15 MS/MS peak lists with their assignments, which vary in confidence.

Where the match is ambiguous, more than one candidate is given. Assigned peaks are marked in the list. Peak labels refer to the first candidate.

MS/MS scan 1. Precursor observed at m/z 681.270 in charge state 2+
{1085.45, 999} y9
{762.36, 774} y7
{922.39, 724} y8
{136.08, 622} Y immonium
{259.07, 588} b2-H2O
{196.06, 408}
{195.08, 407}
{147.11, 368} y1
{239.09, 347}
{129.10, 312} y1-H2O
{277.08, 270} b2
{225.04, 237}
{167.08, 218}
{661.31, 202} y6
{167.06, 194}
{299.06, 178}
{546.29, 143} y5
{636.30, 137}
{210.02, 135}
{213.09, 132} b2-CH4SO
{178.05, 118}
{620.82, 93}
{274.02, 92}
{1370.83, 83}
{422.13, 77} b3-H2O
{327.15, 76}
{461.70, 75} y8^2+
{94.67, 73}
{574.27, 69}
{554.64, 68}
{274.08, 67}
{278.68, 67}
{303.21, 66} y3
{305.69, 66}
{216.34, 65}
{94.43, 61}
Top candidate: EM(+15.99)YC(+57.02)TDD(+57.02)AGVK 70%; alternatively another sequence or form 30%

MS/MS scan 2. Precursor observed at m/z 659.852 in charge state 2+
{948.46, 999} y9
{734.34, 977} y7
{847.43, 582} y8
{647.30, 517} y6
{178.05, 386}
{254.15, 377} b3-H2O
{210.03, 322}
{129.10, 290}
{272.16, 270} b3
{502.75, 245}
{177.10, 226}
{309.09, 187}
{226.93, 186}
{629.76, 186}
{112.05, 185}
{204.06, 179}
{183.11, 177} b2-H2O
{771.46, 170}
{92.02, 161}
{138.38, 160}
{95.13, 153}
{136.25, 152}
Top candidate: ISAVTLSGSGD(+57.02)VR 35%; alternatively another sequence or form 65%

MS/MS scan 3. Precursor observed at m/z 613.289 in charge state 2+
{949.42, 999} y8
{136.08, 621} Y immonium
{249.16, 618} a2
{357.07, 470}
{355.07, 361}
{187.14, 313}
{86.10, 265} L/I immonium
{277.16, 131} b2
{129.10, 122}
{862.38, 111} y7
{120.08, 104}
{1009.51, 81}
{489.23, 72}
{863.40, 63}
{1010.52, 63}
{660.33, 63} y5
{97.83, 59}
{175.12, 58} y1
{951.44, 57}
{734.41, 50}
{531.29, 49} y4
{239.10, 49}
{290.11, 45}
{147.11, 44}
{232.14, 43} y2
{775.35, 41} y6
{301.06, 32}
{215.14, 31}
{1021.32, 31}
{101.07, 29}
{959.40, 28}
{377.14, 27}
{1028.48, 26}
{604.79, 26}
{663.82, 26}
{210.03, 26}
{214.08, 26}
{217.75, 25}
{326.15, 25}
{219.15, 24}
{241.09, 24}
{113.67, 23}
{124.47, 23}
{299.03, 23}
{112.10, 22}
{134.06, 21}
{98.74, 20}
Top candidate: YLSSDELE(+57.02)GR 70%; alternatively another sequence or form 30%

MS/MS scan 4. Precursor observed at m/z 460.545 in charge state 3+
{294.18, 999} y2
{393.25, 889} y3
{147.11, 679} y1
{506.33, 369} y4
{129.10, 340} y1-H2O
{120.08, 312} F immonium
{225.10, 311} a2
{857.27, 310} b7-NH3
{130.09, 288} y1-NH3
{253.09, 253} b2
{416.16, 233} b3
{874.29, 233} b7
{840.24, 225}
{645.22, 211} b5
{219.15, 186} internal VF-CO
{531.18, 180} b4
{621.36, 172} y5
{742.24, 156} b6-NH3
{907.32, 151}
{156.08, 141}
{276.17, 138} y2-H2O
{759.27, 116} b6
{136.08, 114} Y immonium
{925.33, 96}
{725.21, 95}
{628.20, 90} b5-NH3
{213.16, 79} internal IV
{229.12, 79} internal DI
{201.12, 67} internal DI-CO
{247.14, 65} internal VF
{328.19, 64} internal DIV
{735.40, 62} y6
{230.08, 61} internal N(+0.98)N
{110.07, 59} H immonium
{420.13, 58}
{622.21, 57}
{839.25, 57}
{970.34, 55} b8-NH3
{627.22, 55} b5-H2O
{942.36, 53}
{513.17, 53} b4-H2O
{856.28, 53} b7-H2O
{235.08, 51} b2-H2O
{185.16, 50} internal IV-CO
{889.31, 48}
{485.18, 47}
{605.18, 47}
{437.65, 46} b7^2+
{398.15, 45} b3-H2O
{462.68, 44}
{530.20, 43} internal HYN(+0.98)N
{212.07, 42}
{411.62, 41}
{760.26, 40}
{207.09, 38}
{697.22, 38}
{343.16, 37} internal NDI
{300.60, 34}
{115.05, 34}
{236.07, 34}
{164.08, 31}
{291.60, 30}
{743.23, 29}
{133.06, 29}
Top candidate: DHYN(+0.98)NNDIVFK 55%; alternatively DHYNN(+0.98)NDIVFK 40%
Positional isomers that this scan does not fully resolve.

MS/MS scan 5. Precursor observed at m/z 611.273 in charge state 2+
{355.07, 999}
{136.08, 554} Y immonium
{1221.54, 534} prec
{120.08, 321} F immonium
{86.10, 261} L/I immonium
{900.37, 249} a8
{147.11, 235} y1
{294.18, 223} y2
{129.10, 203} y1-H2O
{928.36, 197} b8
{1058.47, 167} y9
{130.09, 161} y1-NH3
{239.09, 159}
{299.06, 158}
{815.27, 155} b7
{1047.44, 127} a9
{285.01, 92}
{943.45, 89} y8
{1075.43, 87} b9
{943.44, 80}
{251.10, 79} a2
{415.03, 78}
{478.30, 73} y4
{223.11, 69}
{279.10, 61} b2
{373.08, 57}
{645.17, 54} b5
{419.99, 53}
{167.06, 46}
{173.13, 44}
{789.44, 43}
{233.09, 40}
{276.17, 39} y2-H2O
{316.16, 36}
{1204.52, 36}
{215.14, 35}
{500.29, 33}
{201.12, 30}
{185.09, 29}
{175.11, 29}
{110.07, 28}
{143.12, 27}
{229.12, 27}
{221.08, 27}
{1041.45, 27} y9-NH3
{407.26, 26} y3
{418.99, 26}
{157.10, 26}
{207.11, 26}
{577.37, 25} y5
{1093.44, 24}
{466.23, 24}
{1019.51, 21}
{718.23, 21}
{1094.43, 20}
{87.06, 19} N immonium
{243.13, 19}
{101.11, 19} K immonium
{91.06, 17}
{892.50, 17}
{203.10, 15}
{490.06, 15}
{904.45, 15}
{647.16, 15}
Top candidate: YDDNDVAIFK and a sodium ion in place of a proton (+21.982 Da), position not fixed by the fragments 90%

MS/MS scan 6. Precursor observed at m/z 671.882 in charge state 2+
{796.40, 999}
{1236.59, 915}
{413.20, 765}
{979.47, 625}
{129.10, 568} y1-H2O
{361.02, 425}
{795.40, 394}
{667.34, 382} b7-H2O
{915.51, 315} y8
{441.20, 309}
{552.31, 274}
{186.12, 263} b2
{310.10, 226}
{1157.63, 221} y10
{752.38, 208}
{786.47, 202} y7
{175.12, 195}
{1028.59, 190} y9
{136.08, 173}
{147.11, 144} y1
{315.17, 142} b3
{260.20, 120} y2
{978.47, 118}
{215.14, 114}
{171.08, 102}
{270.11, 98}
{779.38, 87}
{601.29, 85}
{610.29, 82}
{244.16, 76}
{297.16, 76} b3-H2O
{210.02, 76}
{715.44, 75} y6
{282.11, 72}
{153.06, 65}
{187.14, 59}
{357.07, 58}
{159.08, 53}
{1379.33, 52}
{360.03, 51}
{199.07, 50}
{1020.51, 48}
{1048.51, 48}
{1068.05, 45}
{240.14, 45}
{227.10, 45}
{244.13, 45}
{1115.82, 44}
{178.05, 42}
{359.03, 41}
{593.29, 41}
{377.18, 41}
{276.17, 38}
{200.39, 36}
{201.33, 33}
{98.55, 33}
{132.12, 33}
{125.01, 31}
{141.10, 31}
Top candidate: GKELEAGD(+57.02)LILK 70%; alternatively another sequence or form 30%

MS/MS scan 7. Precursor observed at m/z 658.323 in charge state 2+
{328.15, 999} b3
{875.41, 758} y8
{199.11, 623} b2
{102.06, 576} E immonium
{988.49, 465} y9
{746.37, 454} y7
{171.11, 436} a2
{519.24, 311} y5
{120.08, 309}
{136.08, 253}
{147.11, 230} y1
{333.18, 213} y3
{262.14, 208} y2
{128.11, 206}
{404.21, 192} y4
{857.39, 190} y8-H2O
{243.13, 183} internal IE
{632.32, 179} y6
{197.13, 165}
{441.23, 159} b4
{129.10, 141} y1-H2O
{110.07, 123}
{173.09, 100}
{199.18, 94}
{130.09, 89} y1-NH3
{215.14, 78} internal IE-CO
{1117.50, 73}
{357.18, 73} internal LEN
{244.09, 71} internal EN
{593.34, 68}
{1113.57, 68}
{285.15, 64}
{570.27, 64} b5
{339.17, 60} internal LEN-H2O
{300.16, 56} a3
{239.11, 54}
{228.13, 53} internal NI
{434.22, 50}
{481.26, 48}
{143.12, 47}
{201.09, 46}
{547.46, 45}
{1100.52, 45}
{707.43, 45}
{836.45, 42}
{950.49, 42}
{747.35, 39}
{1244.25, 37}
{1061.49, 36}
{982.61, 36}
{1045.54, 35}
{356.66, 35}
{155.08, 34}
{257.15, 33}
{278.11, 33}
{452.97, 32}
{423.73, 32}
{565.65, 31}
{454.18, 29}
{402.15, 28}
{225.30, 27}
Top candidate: (+27.99)-GIELENIDAADK 90%

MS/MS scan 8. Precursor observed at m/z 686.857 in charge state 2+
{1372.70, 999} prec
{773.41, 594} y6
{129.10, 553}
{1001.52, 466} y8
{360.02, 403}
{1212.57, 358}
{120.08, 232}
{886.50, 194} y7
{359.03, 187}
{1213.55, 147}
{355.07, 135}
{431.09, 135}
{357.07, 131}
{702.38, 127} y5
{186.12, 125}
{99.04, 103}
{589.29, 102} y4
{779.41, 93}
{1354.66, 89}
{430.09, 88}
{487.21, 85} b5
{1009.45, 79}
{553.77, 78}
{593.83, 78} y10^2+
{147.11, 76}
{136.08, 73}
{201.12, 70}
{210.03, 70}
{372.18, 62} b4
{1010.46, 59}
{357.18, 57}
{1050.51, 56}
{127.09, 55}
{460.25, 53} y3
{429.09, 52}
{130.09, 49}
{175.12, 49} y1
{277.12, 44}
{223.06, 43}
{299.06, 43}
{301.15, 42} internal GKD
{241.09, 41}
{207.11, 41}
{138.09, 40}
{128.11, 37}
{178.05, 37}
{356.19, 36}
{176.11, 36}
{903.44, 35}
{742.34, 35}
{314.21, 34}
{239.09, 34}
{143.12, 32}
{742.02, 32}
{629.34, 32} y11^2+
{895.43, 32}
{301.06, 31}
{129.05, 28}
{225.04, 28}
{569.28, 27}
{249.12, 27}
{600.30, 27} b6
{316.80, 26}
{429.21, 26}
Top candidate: DAGKDIALEVE(+57.02)R 70%; alternatively another sequence or form 30%

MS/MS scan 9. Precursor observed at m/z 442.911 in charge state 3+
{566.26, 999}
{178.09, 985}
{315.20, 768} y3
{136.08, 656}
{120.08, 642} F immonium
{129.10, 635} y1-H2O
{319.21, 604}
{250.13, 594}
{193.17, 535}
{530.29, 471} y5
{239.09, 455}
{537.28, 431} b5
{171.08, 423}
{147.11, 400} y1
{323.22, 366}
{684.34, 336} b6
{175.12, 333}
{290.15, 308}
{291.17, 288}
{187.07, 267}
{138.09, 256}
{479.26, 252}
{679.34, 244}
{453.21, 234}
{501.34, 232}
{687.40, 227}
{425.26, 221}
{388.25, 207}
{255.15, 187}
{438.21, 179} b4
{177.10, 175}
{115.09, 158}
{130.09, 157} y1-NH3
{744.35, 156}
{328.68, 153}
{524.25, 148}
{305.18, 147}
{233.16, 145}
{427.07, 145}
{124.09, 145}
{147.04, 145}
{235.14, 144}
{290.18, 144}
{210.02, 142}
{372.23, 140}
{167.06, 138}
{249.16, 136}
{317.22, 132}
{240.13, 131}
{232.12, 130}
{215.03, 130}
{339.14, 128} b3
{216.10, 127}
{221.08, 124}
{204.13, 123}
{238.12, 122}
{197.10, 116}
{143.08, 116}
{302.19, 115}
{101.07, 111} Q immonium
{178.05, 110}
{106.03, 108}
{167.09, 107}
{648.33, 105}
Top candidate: GSH(+57.02)VVFISQPAK 45%; alternatively (+57.02)-GSHVVFISQPAK 25%; alternatively another sequence or form 30%
Positional isomers that this scan does not fully resolve.

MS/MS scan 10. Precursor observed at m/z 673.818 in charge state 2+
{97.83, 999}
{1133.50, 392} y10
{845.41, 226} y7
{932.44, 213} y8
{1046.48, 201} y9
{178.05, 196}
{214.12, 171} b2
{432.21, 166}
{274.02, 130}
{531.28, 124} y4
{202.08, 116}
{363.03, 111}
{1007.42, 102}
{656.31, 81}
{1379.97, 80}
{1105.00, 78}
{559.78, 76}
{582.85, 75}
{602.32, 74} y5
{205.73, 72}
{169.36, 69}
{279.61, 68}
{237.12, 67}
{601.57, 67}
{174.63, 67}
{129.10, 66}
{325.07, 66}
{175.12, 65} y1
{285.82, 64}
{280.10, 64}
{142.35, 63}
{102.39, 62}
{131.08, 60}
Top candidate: VNSNSD(+57.02)AANLER 75%; alternatively another sequence or form 25%

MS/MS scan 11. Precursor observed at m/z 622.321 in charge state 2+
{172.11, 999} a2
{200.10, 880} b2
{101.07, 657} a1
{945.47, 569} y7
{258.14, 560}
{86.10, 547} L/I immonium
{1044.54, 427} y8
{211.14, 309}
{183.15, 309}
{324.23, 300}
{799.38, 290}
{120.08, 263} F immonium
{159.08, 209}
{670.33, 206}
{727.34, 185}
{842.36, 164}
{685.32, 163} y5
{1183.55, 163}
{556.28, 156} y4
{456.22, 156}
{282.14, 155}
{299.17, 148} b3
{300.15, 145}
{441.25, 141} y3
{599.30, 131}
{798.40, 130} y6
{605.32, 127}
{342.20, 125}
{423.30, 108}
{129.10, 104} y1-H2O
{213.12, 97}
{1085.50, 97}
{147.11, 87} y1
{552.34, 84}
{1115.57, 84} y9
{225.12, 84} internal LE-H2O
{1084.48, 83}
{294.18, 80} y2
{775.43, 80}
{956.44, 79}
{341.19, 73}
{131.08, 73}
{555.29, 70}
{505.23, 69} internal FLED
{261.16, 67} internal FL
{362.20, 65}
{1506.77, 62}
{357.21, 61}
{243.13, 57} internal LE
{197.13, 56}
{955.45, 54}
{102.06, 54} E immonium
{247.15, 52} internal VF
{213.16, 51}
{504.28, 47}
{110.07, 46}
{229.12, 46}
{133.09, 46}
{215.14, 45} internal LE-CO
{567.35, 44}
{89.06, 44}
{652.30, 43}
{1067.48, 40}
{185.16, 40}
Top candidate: (+57.02)-AAVFLEDFFK 80%; alternatively another sequence or form 20%

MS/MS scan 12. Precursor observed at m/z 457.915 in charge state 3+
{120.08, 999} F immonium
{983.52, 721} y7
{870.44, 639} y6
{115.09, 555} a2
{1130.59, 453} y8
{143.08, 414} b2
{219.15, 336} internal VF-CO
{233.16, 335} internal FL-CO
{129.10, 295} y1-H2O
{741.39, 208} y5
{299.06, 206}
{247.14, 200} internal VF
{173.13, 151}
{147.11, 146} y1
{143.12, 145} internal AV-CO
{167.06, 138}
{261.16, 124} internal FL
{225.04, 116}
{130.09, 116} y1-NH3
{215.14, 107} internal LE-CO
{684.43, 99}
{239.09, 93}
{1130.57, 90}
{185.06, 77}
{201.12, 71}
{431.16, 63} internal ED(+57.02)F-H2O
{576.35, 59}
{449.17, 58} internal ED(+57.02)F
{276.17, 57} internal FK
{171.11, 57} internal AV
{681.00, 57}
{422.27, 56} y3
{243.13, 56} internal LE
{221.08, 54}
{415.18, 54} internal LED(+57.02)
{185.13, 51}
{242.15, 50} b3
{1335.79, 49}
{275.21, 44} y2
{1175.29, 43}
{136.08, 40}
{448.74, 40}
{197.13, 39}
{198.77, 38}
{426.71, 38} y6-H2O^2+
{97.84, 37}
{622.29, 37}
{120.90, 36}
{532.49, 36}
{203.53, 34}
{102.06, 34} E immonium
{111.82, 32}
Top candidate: AAVFLED(+57.02)FFKK 70%; alternatively another sequence or form 30%

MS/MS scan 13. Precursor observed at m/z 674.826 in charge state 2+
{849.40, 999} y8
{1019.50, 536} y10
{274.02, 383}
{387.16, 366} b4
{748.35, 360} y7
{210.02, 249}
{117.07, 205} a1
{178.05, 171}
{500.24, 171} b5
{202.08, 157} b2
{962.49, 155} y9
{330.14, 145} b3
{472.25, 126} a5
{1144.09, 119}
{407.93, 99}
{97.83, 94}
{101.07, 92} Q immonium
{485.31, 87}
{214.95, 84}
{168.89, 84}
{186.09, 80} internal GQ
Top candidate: (+57.02)-SGQGITSTEAANR 40%; alternatively another sequence or form 60%

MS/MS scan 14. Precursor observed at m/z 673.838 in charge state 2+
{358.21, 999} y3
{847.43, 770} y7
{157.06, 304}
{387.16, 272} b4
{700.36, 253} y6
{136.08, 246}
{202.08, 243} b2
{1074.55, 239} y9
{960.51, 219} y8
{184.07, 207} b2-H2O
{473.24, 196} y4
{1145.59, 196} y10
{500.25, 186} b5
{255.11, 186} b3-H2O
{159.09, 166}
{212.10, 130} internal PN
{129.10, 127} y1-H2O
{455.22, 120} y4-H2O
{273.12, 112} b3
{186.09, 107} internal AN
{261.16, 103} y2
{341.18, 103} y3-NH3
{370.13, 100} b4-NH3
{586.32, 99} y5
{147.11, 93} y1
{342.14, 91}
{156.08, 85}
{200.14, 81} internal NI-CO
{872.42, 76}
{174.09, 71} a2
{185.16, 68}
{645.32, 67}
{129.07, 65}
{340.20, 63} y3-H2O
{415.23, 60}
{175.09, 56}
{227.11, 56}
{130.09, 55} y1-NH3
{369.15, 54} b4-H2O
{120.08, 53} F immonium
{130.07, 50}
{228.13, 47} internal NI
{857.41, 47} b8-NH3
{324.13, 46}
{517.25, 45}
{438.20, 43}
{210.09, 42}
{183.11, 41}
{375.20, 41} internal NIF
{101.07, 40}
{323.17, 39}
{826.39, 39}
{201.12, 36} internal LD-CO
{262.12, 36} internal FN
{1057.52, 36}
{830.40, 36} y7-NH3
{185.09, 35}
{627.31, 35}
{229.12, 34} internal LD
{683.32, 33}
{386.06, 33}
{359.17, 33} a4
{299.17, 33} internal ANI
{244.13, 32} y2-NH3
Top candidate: (+57.02)-GSANIFNLDPNK 60%; alternatively another sequence or form 40%

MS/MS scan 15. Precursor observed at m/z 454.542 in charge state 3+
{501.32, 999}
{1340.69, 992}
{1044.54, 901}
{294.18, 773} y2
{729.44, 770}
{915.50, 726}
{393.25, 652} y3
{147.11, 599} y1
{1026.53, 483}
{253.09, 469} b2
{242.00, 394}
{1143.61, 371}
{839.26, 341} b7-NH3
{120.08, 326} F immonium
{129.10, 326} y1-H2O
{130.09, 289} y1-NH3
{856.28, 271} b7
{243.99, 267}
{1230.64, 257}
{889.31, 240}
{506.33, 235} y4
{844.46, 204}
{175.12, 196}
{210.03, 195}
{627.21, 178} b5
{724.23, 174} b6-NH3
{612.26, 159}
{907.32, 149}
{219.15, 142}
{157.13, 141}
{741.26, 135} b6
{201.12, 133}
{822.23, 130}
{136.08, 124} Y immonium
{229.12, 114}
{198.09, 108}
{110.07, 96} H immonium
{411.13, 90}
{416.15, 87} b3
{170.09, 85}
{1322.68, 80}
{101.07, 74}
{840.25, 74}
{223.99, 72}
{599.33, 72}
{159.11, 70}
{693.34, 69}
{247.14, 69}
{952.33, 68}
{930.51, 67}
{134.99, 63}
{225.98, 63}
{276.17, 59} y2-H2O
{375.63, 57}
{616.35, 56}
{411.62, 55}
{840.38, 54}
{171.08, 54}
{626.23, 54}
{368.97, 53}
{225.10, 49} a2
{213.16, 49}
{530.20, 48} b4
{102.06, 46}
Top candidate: DHYNN(-17.03)NDIVFK 35%; alternatively DHYNNN(-17.03)DIVFK 30%; alternatively another sequence or form 35%
Positional isomers that this scan does not fully resolve.

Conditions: The sample was sourced from Flavobacterium johnsoniae. Protein cleavage by trypsin. Instrument | Q Exactive Plus. Processing: isotope clusters collapsed and converted to charge 1; other peaks left as measured.